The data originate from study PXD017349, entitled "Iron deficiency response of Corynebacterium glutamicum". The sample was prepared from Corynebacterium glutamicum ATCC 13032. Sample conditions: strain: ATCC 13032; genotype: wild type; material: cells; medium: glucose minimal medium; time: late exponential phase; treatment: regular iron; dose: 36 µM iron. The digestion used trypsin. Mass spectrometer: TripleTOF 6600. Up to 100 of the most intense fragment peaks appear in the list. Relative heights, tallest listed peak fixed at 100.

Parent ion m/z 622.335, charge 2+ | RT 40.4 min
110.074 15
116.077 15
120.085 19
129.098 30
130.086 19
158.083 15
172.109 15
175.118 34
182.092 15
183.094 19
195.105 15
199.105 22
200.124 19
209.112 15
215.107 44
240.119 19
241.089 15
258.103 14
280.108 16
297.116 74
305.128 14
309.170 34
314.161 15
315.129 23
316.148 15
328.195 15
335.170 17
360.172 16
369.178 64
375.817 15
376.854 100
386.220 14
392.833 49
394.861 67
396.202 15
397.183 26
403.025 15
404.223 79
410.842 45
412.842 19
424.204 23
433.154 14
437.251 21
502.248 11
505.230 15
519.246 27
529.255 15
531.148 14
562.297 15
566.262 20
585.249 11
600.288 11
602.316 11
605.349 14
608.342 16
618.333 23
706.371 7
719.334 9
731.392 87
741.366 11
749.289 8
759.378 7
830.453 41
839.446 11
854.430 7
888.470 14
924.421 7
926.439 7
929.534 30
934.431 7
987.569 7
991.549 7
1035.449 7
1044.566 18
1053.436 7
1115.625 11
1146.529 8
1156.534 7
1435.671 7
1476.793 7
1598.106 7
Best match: QADVVLVDTAGR (0.99)
Modified residues: none
Chemical formula: C52H90N16O19
Theoretical neutral mass: 1242.6568 Da
Cleavages seen: 8 of 11
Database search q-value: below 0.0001
Source protein: Signal recognition particle receptor FtsY (ftsY, Q8NNW8)
Protein's organism: Corynebacterium glutamicum
Measured neutral mass: 1242.655 Da
Order not fixed by the main ion series: T9-G11
Ions assigned:
mz,ion
175.118,y1
404.223,y4
519.246,y5
618.333,y6
731.392,y7
929.534,y9
1044.566,y10
1115.625,y11
315.129,b3
386.220,y4-H2O
182.092,b2-H2O
297.116,b3-H2O
608.342,b6-H2O
172.109,a2
316.148,int(VDT)